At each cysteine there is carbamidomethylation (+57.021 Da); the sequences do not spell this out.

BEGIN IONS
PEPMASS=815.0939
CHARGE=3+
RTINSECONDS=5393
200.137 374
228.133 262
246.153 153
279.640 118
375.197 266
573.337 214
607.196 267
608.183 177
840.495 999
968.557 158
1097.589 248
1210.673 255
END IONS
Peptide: NIFMAAQSAAEVLEQPAVVVEAR, probability 0.90
PTMs: none
Chemical formula: C107H175N29O34S
Calculated mass: 2442.2577 Da
Error: +0.9 ppm
Explained intensity: 84%
Bond coverage: 8 of 22
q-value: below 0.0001
From protein: DhaL domain-containing protein (SP_0443, A0A0H2UNS2)
Protein positions: 397-419
Taxon: Streptococcus pneumoniae
Measured neutral mass: 2442.260 Da
What each peak is: 246.15 y2; 573.34 y5; 840.50 y8; 968.56 y9; 1097.59 y10; 1210.67 y11; 228.13 b2; 375.20 b3; 200.14 a2

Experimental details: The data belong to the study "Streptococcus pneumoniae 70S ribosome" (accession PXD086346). Origin (species): Streptococcus pneumoniae TIGR4. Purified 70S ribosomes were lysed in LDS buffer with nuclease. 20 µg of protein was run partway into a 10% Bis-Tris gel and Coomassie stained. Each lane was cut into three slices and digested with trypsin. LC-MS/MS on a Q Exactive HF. The digestion used trypsin. Spectra were acquired on Q Exactive HF.